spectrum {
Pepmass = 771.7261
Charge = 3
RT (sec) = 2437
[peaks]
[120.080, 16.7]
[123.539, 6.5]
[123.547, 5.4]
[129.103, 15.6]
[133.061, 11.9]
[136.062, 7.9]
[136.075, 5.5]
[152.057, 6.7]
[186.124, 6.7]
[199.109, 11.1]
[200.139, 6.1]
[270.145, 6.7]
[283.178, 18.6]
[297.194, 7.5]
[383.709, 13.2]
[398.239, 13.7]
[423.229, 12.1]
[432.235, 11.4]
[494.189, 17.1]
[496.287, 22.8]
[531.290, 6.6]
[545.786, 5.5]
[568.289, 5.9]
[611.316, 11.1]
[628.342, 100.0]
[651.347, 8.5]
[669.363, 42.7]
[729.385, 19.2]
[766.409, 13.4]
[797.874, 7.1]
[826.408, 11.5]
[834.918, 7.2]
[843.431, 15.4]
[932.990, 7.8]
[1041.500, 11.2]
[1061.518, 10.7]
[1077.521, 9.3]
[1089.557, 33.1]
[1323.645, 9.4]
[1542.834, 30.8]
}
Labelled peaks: [(133.06, "y1"), (531.29, "y5"), (628.34, "y6"), (729.39, "y7"), (843.43, "y8"), (1077.52, "y10"), (199.11, "b2"), (270.15, "b3"), (398.24, "b4"), (669.36, "b7"), (766.41, "b8"), (383.71, "b8^2"), (432.24, "b9^2"), (1089.56, "b11"), (1323.65, "b13"), (1041.50, "b20^2"), (611.32, "y6-NH3"), (826.41, "y8-NH3"), (651.35, "b7-H2O"), (423.23, "b9-H2O^2"), (186.12, "int GK"), (200.14, "int AK"), (283.18, "int PGK"), (297.19, "int PAK"), (496.29, "int PGKNV"), (120.08, "F immonium")]
Matches:
- TPAKPSSPPPEFSFNTPGKNVN (99%)
PTMs: none
Chemical formula: C104H157N27O33
Error: +5.5 ppm
Intensity explained: 76%
Cleavages seen: 15 of 21
Protein match: Zinc transporter 6 (SLC30A6, Q6NXT4)
Protein positions: 376-397
Organism: Homo sapiens
Residues the ladder does not order: T1-P2, P5-S7, P10-E11, G18-N20

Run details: Sample organism: Homo sapiens. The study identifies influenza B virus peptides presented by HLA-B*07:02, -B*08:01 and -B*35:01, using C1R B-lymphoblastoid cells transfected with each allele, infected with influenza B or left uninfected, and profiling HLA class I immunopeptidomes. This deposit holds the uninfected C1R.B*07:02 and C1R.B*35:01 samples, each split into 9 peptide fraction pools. Conditions of this sample: strain: C1R.B*35:01; material: B-lymphoblastoid cells; genotype: transfected with HLA-B*35:01; treatment: uninfected; extract: HLA class I peptides immunopurified with W6/32 antibody; fraction: pool 7. No protease digestion was performed before the peptides were measured. What were the spectra measured on? Q Exactive.